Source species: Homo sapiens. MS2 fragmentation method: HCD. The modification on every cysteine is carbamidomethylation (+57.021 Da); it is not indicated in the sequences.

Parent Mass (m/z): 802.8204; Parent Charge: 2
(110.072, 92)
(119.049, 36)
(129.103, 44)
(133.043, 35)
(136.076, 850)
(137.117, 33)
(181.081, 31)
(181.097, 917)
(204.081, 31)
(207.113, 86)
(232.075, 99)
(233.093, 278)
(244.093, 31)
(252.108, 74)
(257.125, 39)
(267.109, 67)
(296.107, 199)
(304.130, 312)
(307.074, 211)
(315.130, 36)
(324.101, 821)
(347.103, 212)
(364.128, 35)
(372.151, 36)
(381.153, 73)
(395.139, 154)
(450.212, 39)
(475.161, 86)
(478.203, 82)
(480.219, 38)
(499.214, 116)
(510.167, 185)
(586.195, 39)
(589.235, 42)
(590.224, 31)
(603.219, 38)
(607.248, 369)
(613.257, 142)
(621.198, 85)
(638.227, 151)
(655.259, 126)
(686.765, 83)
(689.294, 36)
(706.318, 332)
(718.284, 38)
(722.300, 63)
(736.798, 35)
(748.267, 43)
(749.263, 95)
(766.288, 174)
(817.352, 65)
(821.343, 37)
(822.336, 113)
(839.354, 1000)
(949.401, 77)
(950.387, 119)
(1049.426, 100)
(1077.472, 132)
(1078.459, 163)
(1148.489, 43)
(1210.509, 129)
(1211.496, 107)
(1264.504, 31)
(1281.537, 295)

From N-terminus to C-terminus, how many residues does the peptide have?
Its length is 13 residues.

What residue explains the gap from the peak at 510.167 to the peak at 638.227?
A gap of 128.060 fits glutamine (Q), residue mass 128.059.

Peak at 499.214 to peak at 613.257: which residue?
Observed 114.043, residue mass 114.043, matched to asparagine (N).

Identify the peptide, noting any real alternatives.
YCADQQPENHEVD
Confidence in the match: 99%
Could also be: none in contention

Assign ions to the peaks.
110.072 [H immonium], 133.043 [C(cam) immonium], 136.076 [Y immonium], 204.081 [CA-CO internal], 232.075 [CA internal], 244.093 [DQ internal], 252.108 [NH internal], 257.125 [QQ internal], 267.109 [HE internal], 296.107 [a2], 315.130 [ADQ internal], 324.101 [b2], 347.103 [CAD internal], 372.151 [DQQ internal], 381.153 [ENH internal], 395.139 [b3], 475.161 [CADQ internal], 478.203 [PENH internal], 480.219 [NHEV internal], 499.214 [y4], 510.167 [b4], 607.248 [PENHE internal], 613.257 [y5], 621.198 [b5-NH3], 638.227 [b5], 686.765 [b11²⁺], 706.318 [PENHEV internal], 748.267 [b6-H2O], 749.263 [b6-NH3], 766.288 [b6], 821.343 [y7-H2O], 822.336 [y7-NH3], 839.354 [y7], 949.401 [y8-H2O], 950.387 [y8-NH3], 1210.509 [y10], 1264.504 [y11-NH3], 1281.537 [y11]